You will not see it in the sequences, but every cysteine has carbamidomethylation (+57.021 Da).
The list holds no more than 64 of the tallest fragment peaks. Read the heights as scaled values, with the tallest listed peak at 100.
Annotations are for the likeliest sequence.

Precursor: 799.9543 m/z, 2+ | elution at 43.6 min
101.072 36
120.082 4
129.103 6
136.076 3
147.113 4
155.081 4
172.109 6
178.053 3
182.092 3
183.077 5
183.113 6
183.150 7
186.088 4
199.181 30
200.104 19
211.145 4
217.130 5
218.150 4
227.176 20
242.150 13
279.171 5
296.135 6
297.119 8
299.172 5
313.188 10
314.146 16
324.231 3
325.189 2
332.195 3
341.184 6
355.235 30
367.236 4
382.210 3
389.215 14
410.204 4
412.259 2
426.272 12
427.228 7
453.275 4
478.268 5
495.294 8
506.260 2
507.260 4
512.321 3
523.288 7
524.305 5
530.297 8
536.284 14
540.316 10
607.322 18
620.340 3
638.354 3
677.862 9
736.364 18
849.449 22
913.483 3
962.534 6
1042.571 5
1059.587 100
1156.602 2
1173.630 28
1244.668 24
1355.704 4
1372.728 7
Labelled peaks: y10+ 1059.59, Q immonium 101.07, b3+ 355.24, a2+ 199.18, y11+ 1173.63, y12+ 1244.67, y8+ 849.45, b2+ 227.18, int QA 200.10, y6+ 607.32, y7+ 736.36, int QAN 314.15, y4+ 389.22, y5+ 536.28, int IQ 242.15, b4+ 426.27, b5+ 540.32, int IQA 313.19, y13-H2O++ 677.86, y10++ 530.30, b5-NH3+ 523.29, int PL-CO 183.15, int IQAN 427.23, y13+ 1372.73, y1-H2O+ 129.10, y9+ 962.53, int QA-CO 172.11, F immonium 120.08, y13-NH3+ 1355.70, int PL 211.15, y1+ 147.11, int PLLE 453.28, y2+ 218.15, int AN 186.09, a5+ 512.32, int PLL 324.23, b6-NH3+ 620.34, y3+ 332.20, int NPL 325.19, y11-NH3+ 1156.60
Candidate: IIQANPLLEAFGNAK (confidence 50%); or LLQANPILEAFGNAK (confidence 50%)

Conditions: The sample was prepared from Homo sapiens. Experimental condition: strain: HUVEC; material: endothelial cell lysate immunoprecipitate; treatment: VEGF; time: 30 min; extract: control IP (mouse IgG); method: nanoLC-MS/MS Q Exactive, label-free DDA. Precursors were fragmented using HCD.